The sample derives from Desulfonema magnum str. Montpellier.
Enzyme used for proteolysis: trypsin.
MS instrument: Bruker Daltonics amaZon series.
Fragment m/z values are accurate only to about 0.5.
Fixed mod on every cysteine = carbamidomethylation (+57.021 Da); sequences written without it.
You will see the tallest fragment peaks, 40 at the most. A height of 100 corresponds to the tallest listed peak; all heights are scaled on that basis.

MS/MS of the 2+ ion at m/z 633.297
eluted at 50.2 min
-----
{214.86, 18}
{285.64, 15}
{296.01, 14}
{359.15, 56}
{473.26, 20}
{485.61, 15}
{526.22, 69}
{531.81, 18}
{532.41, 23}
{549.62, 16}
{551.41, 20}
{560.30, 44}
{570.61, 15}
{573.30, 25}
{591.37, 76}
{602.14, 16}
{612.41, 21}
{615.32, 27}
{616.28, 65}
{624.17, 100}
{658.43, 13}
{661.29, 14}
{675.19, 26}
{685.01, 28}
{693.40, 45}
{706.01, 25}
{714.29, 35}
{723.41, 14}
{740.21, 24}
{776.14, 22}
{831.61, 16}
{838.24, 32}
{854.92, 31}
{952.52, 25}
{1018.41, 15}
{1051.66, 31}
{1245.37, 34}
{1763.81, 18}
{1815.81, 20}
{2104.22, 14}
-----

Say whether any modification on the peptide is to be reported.
No, nothing to report.

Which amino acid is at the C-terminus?
K, that is, lysine.

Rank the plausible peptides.
1. ITVNYDSNPDK (99%)

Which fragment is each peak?
m/z 624.17: precursor-H2O^2
m/z 591.37: b5
m/z 526.22: y9^2
m/z 359.15: y3
m/z 560.30: y5
m/z 838.24: y7
m/z 1051.66: y9
m/z 675.19: y6
m/z 952.52: y8
m/z 573.30: b5-H2O
m/z 473.26: y4
m/z 296.01: b3-H2O
m/z 658.43: y6-NH3

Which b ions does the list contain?
b5.

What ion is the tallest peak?
At m/z 624.17 the ion is precursor-H2O^2, which denotes the whole peptide after loss of water.

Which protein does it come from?
Peptidase domains-containing protein (dnm_026160, A0A975GM98), residues 1239 to 1249.

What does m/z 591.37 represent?
At m/z 591.37 the ion is b5, which denotes the first 5 residues (ITVNY), charge 1+.